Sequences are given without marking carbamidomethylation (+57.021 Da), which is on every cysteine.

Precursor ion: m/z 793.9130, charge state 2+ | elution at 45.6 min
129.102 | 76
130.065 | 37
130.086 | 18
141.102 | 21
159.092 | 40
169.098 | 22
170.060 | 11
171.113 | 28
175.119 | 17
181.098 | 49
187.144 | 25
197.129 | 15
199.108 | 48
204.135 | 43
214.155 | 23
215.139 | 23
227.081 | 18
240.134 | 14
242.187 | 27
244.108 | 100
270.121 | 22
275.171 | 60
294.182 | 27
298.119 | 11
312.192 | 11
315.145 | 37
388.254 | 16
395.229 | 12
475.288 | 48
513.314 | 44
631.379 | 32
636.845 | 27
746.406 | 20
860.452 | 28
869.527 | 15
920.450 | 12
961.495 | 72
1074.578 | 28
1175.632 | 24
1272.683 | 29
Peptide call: no reliable match
Precursor neutral mass: 1585.811 Da

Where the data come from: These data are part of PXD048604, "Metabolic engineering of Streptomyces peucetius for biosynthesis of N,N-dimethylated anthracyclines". Sample from Streptomyces peucetius subsp. caesius. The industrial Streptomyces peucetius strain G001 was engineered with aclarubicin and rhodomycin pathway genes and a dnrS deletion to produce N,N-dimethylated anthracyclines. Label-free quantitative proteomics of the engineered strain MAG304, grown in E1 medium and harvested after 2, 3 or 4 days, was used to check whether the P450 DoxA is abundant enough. Proteolytic enzyme: trypsin. Precursors were fragmented using HCD; instrument: Q Exactive HF.